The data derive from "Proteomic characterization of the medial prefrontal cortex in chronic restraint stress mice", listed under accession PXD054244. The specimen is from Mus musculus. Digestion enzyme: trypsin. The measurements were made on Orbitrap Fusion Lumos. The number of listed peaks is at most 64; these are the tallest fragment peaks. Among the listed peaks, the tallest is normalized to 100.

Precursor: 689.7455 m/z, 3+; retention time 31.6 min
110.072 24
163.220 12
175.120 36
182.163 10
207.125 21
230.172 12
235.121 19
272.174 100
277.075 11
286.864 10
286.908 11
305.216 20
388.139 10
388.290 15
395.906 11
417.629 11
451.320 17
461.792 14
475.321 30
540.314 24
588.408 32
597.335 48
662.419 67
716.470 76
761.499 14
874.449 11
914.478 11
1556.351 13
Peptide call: (tmtpro)-AVLQPHENIVPNK(tmtpro)
Posterior probability: 0.99
Molecular formula: C81[13C]14H157N21[15N]4O25
Calculated mass: 2066.2134 Da
Precursor error: +0.6 ppm
Intensity explained: 55%
From protein: Zinc finger E-box-binding homeobox 2 (Zeb2, Q9R0G7)
Species: Mus musculus
Observed mass: 2066.215 Da
What each peak is:
* 451.32 = y(1)
* 662.42 = y(3)
* 475.32 = b(2)
* 588.41 = b(3)
* 716.47 = b(4)
* 540.31 = b(7)++
* 597.34 = b(8)++
* 207.13 = internal-PH-CO
* 235.12 = internal-PH
* 110.07 = imm H
* 305.22 = tag ion